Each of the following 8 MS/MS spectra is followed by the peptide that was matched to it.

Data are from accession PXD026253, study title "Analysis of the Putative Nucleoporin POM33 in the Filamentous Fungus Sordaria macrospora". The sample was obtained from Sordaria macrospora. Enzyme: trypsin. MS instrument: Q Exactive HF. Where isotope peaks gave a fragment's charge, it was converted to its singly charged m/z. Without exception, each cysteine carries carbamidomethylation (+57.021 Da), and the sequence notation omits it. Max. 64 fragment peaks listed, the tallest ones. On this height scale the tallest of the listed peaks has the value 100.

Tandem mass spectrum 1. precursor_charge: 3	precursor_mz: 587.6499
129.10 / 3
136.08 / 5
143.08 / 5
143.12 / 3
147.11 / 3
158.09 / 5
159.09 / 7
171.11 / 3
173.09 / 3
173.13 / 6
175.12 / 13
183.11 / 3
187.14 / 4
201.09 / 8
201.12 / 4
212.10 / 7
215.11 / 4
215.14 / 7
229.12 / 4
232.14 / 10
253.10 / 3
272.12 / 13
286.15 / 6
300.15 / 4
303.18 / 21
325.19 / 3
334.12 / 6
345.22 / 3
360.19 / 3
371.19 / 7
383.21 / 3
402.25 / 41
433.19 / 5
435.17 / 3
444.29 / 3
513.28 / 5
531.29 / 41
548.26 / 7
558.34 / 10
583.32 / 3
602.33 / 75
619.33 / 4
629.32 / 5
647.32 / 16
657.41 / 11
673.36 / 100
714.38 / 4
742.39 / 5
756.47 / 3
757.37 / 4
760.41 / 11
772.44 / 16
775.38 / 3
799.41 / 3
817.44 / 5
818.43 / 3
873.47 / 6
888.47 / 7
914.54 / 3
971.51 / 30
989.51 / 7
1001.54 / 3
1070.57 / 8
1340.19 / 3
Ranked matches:
1) LTWM(ox)VLGATVAAEVAGR: 0.99
Precursor mass error: -0.7 ppm; Cleavages seen: 13 of 16; Source protein: Reticulon-like protein (SMACR_00989, A0A8S8ZN34)
Peaks accounted for: y1 175.12 | y2 232.14 | y3 303.18 | y4 402.25 | y5 531.29 | y6 602.33 | y7 673.36 | y8 772.44 | y9 873.47 | y11 1001.54 | b2 215.14 | b4 548.26 | b5 647.32 | b6 760.41 | b8 888.47 | b9 989.51 | y1-NH3 158.09 | y2-NH3 215.11 | y3-NH3 286.15 | y5-H2O 513.28 | b3-H2O 383.21 | b5-CH4SO 583.32 | b5-H2O 629.32 | b6-H2O 742.39 | b9-H2O 971.51 | b10-H2O 1070.57 | a2 187.14 | a5 619.33 | internal AA 143.08 | internal LG-CO 143.12 | internal LG 171.11 | internal AT 173.09 | internal TV-CO 173.13 | internal TV-H2O 183.11 | internal AE 201.09 | internal TV 201.12 | internal EV 229.12 | internal AAE 272.12 | internal AEV 300.15 | internal WM(ox) 334.12 | internal M(ox)VL 360.19 | internal VAAE 371.19 | internal WM(ox)V 433.19 | internal TWM(ox) 435.17 | imm W 159.09

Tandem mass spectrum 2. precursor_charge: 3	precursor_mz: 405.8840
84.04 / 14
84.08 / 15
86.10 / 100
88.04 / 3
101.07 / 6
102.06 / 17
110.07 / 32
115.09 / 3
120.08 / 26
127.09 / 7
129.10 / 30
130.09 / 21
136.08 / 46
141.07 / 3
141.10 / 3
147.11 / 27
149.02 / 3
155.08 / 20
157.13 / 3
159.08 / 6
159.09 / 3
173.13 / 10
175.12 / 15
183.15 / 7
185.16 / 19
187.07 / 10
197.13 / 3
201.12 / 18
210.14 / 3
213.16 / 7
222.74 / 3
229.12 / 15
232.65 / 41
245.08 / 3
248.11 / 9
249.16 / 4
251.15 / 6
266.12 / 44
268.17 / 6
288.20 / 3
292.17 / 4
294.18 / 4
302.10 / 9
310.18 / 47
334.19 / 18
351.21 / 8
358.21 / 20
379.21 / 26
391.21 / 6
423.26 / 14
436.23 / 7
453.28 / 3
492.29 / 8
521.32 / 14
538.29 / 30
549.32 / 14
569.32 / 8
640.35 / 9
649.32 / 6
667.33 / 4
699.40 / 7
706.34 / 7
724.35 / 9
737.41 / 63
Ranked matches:
1) GAHLLGEDLYK: 0.99
Precursor mass error: +0.5 ppm; Cleavages seen: 8 of 10; Source protein: Cullin-1 (SMACR_07196, A0A8S8ZRM1)
Peaks accounted for: y1 147.11 | y2 310.18 | y3 423.26 | y4 538.29 | y5 667.33 | y6 724.35 | b3 266.12 | b4 379.21 | b5 492.29 | b6 549.32 | y1-H2O 129.10 | y1-NH3 130.09 | y2-H2O 292.17 | y5-H2O 649.32 | y6-H2O 706.34 | b3-H2O 248.11 | a2 101.07 | a4 351.21 | a6 521.32 | internal GE-CO 159.08 | internal GE 187.07 | internal DL-CO 201.12 | internal DL 229.12 | internal ED 245.08 | internal HL 251.15 | internal GED 302.10 | imm E-H2O 84.04 | imm K-NH3 84.08 | imm L/I 86.10 | imm D 88.04 | imm E 102.06 | imm H 110.07 | imm Y 136.08

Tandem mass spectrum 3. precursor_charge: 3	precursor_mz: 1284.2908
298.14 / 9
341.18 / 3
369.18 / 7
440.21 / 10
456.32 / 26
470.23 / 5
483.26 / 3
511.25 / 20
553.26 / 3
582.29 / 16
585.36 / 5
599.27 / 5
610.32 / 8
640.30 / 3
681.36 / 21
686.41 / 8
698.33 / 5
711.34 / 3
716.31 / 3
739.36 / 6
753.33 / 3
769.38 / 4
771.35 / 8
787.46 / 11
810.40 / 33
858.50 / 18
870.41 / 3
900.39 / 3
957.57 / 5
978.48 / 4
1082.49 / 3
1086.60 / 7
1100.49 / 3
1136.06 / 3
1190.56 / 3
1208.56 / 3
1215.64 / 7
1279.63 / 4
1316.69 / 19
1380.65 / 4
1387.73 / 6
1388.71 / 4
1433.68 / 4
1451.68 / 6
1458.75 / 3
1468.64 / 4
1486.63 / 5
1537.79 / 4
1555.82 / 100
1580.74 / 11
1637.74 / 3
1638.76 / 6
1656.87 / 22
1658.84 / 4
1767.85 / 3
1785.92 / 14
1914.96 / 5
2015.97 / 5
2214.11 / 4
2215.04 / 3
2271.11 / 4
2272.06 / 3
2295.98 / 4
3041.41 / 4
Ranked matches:
1) APEAAAAVEPATEATAEGPTTEETPAATEEVATTEPIVK: 0.99
Precursor mass error: -0.7 ppm; Cleavages seen: 30 of 38; Source protein: PH domain-containing protein (SMACR_00211, A0A8S9A1B3)
Peaks accounted for: y4 456.32 | y5 585.36 | y6 686.41 | y7 787.46 | y8 858.50 | y9 957.57 | y10 1086.60 | y11 1215.64 | y12 1316.69 | y13 1387.73 | y14 1458.75 | y15 1555.82 | y16 1656.87 | y17 1785.92 | y18 1914.96 | y19 2015.97 | y21 2214.11 | y22 2271.11 | y22 2+ 1136.06 | y30 3041.41 | b3 298.14 | b4 369.18 | b5 440.21 | b6 511.25 | b7 582.29 | b8 681.36 | b9 810.40 | b11 978.48 | b13 1208.56 | b14 1279.63 | b15 1380.65 | b16 1451.68 | b17 1580.74 | b18 1637.74 | y15-H2O 1537.79 | b13-H2O 1190.56 | b16-H2O 1433.68 | a4 341.18 | a6 483.26 | internal PATEA 470.23 | internal PAATEE 599.27

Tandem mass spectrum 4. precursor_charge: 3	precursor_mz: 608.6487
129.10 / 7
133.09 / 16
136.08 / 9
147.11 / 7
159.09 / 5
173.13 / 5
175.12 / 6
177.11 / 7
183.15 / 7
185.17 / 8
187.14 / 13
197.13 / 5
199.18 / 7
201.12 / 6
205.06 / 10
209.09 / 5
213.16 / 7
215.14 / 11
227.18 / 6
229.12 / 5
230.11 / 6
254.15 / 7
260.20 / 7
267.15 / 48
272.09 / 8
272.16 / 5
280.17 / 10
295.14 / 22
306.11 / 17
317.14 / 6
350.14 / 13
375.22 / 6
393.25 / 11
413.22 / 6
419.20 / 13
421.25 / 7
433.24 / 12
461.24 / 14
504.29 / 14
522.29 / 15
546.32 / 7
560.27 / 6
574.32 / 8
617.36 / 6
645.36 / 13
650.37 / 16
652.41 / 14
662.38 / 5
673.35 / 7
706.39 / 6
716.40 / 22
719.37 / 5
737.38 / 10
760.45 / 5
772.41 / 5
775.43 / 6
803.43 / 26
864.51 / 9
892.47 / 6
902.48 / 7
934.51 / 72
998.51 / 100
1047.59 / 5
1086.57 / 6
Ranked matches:
1) FFLTGM(ox)IPEVLM(ox)HTR: 0.90
Precursor mass error: +7.3 ppm; Cleavages seen: 7 of 14; Source protein: sphingolipid C(9)-methyltransferase (SMACR_02133, A0A8S8ZW78)
Peaks accounted for: y1 175.12 | y3 413.22 | y4 560.27 | y5 673.35 | y6 772.41 | y8 998.51 | b2 295.14 | y8-CH4SO 934.51 | y9-CH4SO 1047.59 | a2 267.15 | internal LTG-H2O 254.15 | internal LTG 272.16 | internal TGM(ox) 306.11 | internal LTGM(ox) 419.20

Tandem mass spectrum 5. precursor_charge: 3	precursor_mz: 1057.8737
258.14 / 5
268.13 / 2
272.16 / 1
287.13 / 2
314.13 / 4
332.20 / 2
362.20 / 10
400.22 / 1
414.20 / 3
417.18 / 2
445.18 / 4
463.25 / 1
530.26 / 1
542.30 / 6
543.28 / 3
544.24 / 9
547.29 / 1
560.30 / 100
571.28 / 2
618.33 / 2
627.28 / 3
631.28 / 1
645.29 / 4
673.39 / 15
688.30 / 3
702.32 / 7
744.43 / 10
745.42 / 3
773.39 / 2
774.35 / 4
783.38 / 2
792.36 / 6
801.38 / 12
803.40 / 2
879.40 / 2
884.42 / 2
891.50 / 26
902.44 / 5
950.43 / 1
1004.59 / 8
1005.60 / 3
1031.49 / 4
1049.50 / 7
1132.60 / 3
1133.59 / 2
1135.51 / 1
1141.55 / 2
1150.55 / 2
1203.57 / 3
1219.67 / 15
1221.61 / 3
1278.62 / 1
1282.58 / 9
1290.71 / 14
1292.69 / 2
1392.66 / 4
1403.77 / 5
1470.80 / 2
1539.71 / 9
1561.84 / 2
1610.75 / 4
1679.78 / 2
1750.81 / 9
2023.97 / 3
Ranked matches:
1) SGIPSEMVTFTAGNFASAIASQLFAIPTSQK: 0.99
Precursor mass error: +1.1 ppm; Cleavages seen: 20 of 30; Source protein: AMP-dependent synthetase/ligase domain-containing protein (SMACR_03238, A0A8S8ZUA7)
Peaks accounted for: y3 362.20 | y4 463.25 | y5 560.30 | y6 673.39 | y7 744.43 | y8 891.50 | y9 1004.59 | y11 1219.67 | y12 1290.71 | y15 1561.84 | b3 258.14 | b6 571.28 | b7 702.32 | b8 801.38 | b9 902.44 | b10 1049.50 | b11 1150.55 | b13 1278.62 | b14 1392.66 | b15 1539.71 | b16 1610.75 | y5-H2O 542.30 | y5-NH3 543.28 | b8-H2O 783.38 | b9-H2O 884.42 | b10-H2O 1031.49 | b12-H2O 1203.57 | b17-H2O 1679.78 | b18-H2O 1750.81 | a8 773.39 | internal SAI 272.16 | internal ASQ 287.13 | internal PSE 314.13 | internal LFA 332.20 | internal IASQ 400.22 | internal PTSQ 414.20 | internal PSEM 445.18 | internal PSEMVT 645.29

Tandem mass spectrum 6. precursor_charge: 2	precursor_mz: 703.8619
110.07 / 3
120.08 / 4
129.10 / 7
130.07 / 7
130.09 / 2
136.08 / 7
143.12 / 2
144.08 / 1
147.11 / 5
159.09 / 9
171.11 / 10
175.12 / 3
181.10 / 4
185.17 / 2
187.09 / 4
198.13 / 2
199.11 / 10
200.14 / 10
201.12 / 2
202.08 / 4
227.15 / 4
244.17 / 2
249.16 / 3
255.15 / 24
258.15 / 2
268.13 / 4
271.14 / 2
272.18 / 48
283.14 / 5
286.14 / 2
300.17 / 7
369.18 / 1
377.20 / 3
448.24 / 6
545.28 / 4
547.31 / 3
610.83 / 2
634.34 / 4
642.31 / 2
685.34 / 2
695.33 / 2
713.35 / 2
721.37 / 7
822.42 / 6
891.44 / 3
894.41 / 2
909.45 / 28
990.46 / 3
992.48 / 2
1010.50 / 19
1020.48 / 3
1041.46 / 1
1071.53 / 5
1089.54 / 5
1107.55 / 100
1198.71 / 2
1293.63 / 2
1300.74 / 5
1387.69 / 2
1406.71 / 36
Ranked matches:
1) WLPTSTSSVATEK: 0.99
Precursor mass error: +0.2 ppm; Cleavages seen: 11 of 12; Source protein: Uncharacterized protein (SMACR_05894, A0A8S8ZXQ6)
Peaks accounted for: y1 147.11 | y3 377.20 | y4 448.24 | y5 547.31 | y6 634.34 | y7 721.37 | y8 822.42 | y9 909.45 | y10 1010.50 | y11 1107.55 | y12 2+ 610.83 | b2 300.17 | y1-H2O 129.10 | y1-NH3 130.09 | y2-H2O 258.15 | y9-H2O 891.44 | y10-H2O 992.48 | y11-H2O 1089.54 | y11-H2O 2+ 545.28 | a2 272.18 | prec 1406.71 | internal VA-CO 143.12 | internal VA 171.11 | internal PT-H2O 181.10 | internal PT 199.11 | internal PTS-H2O 268.13 | internal PTS 286.14 | imm W 159.09

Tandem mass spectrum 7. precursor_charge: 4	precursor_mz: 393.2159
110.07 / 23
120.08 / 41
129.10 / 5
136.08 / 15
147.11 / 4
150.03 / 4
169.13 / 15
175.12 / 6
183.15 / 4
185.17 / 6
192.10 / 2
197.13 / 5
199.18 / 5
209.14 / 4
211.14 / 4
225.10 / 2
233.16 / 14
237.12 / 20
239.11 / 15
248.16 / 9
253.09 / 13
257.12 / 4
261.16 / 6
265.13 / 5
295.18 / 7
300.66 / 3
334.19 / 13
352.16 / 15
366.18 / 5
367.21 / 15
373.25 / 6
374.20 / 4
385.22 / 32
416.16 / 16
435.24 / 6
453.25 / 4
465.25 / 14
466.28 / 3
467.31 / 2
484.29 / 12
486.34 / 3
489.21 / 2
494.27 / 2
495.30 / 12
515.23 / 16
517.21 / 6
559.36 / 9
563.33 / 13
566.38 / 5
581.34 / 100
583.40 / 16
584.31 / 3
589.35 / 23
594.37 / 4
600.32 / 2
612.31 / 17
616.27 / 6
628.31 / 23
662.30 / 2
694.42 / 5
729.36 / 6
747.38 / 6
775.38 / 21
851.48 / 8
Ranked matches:
1) TYDHVLFLPVHTK: 0.99
Precursor mass error: -0.4 ppm; Cleavages seen: 9 of 12; Source protein: Dolichyl-diphosphooligosaccharide--protein glycosyltransferase subunit WBP1 (SMACR_01348, A0A8S8ZQY6)
Peaks accounted for: y1 147.11 | y2 248.16 | y3 385.22 | y4 484.29 | y5 581.34 | y6 694.42 | b4 517.21 | b5 616.27 | b6 729.36 | y1-H2O 129.10 | y3-H2O 367.21 | y4-H2O 466.28 | y5-H2O 563.33 | b10-H2O 2+ 584.31 | a2 237.12 | a4 489.21 | internal PV-CO 169.13 | internal LP-CO 183.15 | internal PV 197.13 | internal LP 211.14 | internal DH-CO 225.10 | internal LF-CO 233.16 | internal HT 239.11 | internal DH 253.09 | internal LF 261.16 | internal PVH 334.19 | internal DHV 352.16 | internal YDH 416.16 | internal PVHT 435.24 | internal DHVL 465.25 | internal YDHV 515.23 | imm H 110.07 | imm F 120.08 | imm Y 136.08

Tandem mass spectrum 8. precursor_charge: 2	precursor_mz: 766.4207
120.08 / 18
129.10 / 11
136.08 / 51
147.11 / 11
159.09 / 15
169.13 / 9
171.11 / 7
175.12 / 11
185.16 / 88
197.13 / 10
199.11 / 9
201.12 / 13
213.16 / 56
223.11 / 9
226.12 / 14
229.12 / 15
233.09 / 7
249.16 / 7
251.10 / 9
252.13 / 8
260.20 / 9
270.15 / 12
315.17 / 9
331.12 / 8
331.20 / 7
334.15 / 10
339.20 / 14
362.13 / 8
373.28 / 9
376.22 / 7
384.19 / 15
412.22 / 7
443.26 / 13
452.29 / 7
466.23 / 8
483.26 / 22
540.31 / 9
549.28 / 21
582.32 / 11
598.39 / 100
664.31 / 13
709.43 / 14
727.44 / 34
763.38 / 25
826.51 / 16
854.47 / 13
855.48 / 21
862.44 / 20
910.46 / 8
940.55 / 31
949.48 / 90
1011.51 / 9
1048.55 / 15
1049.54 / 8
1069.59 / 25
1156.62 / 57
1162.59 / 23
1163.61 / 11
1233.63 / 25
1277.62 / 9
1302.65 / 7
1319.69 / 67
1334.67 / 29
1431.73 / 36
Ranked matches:
1) VIYSENVEPQLLK: 0.99
Precursor mass error: -1.6 ppm; Cleavages seen: 10 of 12; Source protein: Uncharacterized protein (SMACR_08016, A0A8S8ZWG8)
Peaks accounted for: y1 147.11 | y2 260.20 | y3 373.28 | y5 598.39 | y6 727.44 | y7 826.51 | y8 940.55 | y9 1069.59 | y10 1156.62 | y11 1319.69 | b2 213.16 | b3 376.22 | y1-H2O 129.10 | y6-H2O 709.43 | y11-NH3 1302.65 | a2 185.16 | internal VE-CO 201.12 | internal YS-CO 223.11 | internal PQ 226.12 | internal VE 229.12 | internal YS-H2O 233.09 | internal YS 251.10 | internal SEN 331.12 | internal PQL 339.20 | internal PQLL 452.29 | imm Y 136.08